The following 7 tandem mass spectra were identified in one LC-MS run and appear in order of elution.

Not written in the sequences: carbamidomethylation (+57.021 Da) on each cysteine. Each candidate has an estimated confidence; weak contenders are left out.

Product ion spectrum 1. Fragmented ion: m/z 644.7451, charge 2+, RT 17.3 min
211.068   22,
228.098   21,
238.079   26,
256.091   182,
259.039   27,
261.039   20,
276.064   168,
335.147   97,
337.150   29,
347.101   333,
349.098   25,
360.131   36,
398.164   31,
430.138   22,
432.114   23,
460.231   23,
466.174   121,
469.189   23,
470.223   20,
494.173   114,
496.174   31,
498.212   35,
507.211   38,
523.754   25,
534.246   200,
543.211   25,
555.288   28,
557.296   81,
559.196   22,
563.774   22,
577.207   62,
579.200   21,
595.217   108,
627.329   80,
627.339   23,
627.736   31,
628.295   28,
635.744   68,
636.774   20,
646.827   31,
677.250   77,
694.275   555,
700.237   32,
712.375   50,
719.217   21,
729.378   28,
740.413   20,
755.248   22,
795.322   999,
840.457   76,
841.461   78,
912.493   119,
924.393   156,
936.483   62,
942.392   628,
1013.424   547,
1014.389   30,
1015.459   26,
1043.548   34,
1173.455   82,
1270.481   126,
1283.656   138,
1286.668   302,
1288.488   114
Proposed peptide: DCAFTCAQCR
Certainty: confident, 99%
Molecular formula: C49H77N17O18S3; Bonds covered: 7 of 9; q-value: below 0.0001; Species: Caulobacter vibrioides
Interpreted peaks: b2 at 276.064, y2 at 335.147, b3 at 347.101, CAQ internal at 360.131, y6^2+ at 398.164, a4 at 466.174, b4 at 494.173, y8-H2O^2+ at 498.212, y8^2+ at 507.211, y4 at 534.246, b5-H2O at 577.207, b5 at 595.217, parent-H2O^2+ at 635.744, y5-NH3 at 677.250, y5 at 694.275, b6 at 755.248, y6 at 795.322, y7 at 942.392, y8 at 1013.424, y9 at 1173.455, parent at 1288.488

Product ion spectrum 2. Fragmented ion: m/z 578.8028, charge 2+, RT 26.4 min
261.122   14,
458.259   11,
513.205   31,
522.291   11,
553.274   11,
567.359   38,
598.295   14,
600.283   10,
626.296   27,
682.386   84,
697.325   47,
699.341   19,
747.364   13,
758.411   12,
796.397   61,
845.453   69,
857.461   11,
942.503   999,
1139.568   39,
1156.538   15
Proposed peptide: DVPYDHIAVK
Certainty: probable, 90%
Molecular formula: C53H81N13O16; Bonds covered: 4 of 9; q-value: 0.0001; Species: Caulobacter vibrioides
Interpreted peaks: PY internal at 261.122, y5 at 567.359, PYDHI internal at 626.296, y6 at 682.386, y7 at 845.453, y8 at 942.503

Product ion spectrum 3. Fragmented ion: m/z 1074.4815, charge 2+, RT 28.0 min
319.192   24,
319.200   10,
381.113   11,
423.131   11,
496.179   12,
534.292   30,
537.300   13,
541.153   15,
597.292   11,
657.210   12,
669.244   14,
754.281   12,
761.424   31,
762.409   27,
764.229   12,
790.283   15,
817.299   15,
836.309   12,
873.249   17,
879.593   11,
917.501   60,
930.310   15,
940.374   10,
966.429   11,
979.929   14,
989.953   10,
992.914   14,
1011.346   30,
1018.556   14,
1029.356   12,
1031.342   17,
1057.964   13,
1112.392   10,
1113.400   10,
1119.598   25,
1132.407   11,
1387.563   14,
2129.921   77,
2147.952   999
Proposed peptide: TACYCGCGVTTGVGAVTNTAK
Certainty: probable, 90%
Molecular formula: C86H142N26O32S3; Bonds covered: 7 of 20; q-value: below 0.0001; Species: Caulobacter vibrioides
Interpreted peaks: y3 at 319.200, b4 at 496.179, y5 at 534.292, y8 at 761.424, y10 at 917.501, y19-NH3^2+ at 979.929, b9-H2O at 1011.346, y11 at 1018.556, b9 at 1029.356, b10-H2O at 1112.392, b10-H2O isotope at 1113.400, y12 at 1119.598, b13 at 1387.563, parent at 2147.952

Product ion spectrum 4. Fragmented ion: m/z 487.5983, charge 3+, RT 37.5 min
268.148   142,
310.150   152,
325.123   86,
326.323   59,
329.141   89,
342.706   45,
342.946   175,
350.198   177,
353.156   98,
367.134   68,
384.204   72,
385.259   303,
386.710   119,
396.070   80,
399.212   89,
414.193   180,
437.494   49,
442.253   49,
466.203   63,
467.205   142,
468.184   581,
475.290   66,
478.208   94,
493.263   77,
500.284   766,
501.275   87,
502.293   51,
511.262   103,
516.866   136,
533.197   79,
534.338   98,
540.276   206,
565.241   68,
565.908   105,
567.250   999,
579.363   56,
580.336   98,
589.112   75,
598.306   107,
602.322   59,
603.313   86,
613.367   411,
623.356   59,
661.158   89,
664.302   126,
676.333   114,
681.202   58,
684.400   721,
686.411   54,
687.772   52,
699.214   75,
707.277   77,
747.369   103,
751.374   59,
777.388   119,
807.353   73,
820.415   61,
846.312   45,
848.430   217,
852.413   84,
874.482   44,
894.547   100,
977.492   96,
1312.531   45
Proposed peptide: SGGAFFPIAAPGKGLA
Certainty: probable, 90%
Molecular formula: C69H105N17O18; Bonds covered: 4 of 15; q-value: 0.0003; Species: Caulobacter vibrioides
Interpreted peaks: y8^2+ at 342.706, b6 at 567.250, y7 at 613.367, b7 at 664.302, y8 at 684.400, b8 at 777.388, b9 at 848.430, y10 at 894.547

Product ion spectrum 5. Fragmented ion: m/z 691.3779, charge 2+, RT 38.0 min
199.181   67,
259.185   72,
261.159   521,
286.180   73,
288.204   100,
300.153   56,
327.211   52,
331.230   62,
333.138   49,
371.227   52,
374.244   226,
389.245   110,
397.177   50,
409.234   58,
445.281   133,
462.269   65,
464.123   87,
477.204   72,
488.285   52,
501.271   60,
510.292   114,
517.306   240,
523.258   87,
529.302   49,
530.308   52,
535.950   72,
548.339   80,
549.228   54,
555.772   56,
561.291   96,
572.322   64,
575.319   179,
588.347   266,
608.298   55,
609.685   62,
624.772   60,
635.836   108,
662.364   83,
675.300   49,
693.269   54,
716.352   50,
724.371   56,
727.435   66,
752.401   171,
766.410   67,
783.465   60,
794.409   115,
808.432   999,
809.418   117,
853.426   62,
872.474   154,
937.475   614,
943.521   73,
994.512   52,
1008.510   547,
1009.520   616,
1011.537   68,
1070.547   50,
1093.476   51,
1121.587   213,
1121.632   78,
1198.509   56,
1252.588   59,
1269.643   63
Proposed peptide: IFIAEGYAGATIR
Certainty: confident, 99%
Molecular formula: C64H100N16O18; Bonds covered: 8 of 12; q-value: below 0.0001; Species: Caulobacter vibrioides
Interpreted peaks: b2 at 261.159, y2 at 288.204, b3 at 374.244, y3 at 389.245, b4 at 445.281, y5 at 517.306, y6 at 588.347, a7 at 766.410, b7 at 794.409, y8 at 808.432, y9 at 937.475, y10 at 1008.510, y10 isotope at 1009.520, y11 at 1121.587

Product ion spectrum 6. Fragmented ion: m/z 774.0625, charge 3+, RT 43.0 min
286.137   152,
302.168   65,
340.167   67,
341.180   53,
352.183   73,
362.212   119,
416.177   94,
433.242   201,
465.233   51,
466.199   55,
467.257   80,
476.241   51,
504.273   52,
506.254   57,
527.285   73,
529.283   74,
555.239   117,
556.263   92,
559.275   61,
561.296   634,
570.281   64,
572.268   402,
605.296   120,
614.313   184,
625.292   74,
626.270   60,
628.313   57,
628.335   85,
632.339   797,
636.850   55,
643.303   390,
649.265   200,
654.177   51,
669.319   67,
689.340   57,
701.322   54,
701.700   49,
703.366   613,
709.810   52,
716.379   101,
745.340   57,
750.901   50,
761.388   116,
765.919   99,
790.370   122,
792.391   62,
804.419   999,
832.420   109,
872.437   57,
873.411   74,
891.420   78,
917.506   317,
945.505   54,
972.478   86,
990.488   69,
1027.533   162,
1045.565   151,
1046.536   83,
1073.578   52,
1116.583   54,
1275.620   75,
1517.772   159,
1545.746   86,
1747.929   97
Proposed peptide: ASQEGVAFTVGEVQITAAGAAGSAK
Certainty: confident, 99%
Molecular formula: C99H162N28O36; Bonds covered: 14 of 24; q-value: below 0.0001; Species: Caulobacter vibrioides
Interpreted peaks: EGV internal at 286.137, b4 at 416.177, y5 at 433.242, y6 at 504.273, b6-NH3 at 555.239, y7 at 561.296, b6 at 572.268, b7-H2O at 625.292, b7-NH3 at 626.270, y14-H2O^2+ at 628.335, y8 at 632.339, b7 at 643.303, y9 at 703.366, y17^2+ at 765.919, b8 at 790.370, y10 at 804.419, b9-H2O at 873.411, b9 at 891.420, y11 at 917.506, b10-H2O at 972.478, b10 at 990.488, y12 at 1045.565, b13 at 1275.620

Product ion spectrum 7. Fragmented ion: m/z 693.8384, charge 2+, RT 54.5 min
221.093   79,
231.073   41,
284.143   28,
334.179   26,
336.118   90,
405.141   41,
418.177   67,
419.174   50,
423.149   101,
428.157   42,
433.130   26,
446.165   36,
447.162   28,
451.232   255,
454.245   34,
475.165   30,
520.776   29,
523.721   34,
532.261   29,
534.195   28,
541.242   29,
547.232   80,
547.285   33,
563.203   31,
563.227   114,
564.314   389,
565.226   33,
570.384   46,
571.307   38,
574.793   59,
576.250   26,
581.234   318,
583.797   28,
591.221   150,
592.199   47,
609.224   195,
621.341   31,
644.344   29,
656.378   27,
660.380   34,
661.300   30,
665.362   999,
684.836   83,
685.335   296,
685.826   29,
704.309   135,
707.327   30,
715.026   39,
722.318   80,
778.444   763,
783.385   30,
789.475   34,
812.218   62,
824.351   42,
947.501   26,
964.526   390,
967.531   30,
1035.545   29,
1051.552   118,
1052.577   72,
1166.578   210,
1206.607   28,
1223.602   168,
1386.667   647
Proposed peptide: YGDSWLTLFER
Certainty: confident, 99%
Molecular formula: C65H91N15O19; Bonds covered: 8 of 10; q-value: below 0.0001; Species: Caulobacter vibrioides
Interpreted peaks: b2 at 221.093, b3 at 336.118, b4-H2O at 405.141, b4 at 423.149, GDSW internal at 446.165, y3 at 451.232, y4-NH3 at 547.285, y4 at 564.314, y9-H2O^2+ at 574.793, a5 at 581.234, y9^2+ at 583.797, b5-H2O at 591.221, b5 at 609.224, y5 at 665.362, parent-H2O^2+ at 684.836, parent-NH3^2+ at 685.335, b6-H2O at 704.309, b6 at 722.318, y6 at 778.444, y7-NH3 at 947.501, y7 at 964.526, y8 at 1051.552, y9 at 1166.578, y10 at 1223.602, parent at 1386.667

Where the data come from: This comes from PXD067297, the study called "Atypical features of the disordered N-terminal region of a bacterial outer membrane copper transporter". Material from Caulobacter vibrioides NA1000 was analysed. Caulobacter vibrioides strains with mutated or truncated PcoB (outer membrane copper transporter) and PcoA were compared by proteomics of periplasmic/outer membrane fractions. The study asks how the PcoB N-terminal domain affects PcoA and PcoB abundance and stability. Conditions of this sample: strain: NA1000; medium: PYE. Cleavage enzyme: trypsin. Source instrument: timsTOF Pro.